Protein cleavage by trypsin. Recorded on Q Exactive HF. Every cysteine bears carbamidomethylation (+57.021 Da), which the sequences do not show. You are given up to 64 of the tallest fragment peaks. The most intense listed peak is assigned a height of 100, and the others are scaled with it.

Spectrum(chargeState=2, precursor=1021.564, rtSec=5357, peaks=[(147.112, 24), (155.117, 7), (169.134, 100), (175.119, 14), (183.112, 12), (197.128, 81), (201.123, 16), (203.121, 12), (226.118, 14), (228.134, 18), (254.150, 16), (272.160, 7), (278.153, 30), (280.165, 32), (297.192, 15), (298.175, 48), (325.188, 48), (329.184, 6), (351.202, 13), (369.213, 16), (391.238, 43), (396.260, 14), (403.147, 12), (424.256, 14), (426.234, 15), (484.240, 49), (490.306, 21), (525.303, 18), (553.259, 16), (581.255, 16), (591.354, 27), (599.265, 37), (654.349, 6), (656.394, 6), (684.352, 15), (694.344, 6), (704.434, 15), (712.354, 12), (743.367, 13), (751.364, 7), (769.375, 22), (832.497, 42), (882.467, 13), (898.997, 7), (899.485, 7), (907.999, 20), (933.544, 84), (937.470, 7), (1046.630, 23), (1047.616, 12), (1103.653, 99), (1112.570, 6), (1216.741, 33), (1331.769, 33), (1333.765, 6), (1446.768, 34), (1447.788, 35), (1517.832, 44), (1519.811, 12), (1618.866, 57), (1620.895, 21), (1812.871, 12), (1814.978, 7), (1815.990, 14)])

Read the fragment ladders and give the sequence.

Charge 2+ and m/z 1021.564 put the neutral mass of the precursor at 2041.113 Da.

The y series is read from the C-terminus and starts from water plus a proton (19.018):
y1 147.112: +128.094 = K
y2 278.153: +131.041 = M
y3 391.238: +113.085 = L/I
y4 490.306: +99.068 = V
y5 591.354: +101.048 = T
y6 704.434: +113.080 = L/I
y 832.497: +128.063 = possibly Q, or A + G (order not shown)
y 933.544: +101.047 = T
y 1046.630: +113.086 = L/I
y 1103.653: +57.023 = G
y 1216.741: +113.088 = L/I
y 1331.769: +115.028 = D
y 1517.832: +186.063 = possibly W, or A + D, or E + G (order not shown)
y 1618.866: +101.034 = T
y 1814.978: +196.112 = possibly P + V (order not shown)
How far from the last y ion to MH+? 227.14 = possibly A + R, or L/I + N, or Q + V (order not shown)

Reading from the N-terminal end, the b series starts at a proton (1.007):
b 228.134: +227.127 = possibly A + R, or L/I + N, or Q + V (order not shown)
b 325.188: +97.054 = P
b 424.256: +99.068 = V
b 525.303: +101.047 = T

Result: [gap 227.127]PVT[gap 186.063]DLGLT[gap 128.063]LTVLMK, incomplete where a mass is shown. L = Leu or Ile.

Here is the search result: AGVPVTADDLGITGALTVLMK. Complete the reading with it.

227.127 Da is AGV, whose residues add up to 227.127.
186.063 Da is AD, whose residues add up to 186.064.
128.063 Da is GA, whose residues add up to 128.059.
The peptide's calculated mass is 2041.113 Da.

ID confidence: 99%
Matched peaks:
  147.11 y1
  278.15 y2
  391.24 y3
  490.31 y4
  591.35 y5
  704.43 y6
  832.50 y8
  933.54 y9
  1046.63 y10
  1103.65 y11
  1216.74 y12
  1331.77 y13
  1517.83 y15
  1618.87 y16
  1814.98 y18
  908.00 y18++
  228.13 b3
  325.19 b4
  424.26 b5
  525.30 b6
  899.00 y18-H2O++
  899.49 y18-NH3++
  297.19 a4
  396.26 a5
  169.13 int(VP-CO)
  183.11 int(VT-H2O)
  197.13 int(VP)
  201.12 int(VT)
  254.15 int(GVP)
  272.16 int(VTA)
  280.17 int(PVT-H2O)
  298.18 int(PVT)
  329.18 int(GITG)
  369.21 int(PVTA)
  403.15 int(TADD)
  484.24 int(PVTAD)
  599.27 int(PVTADD)
  1815.99 y18 13C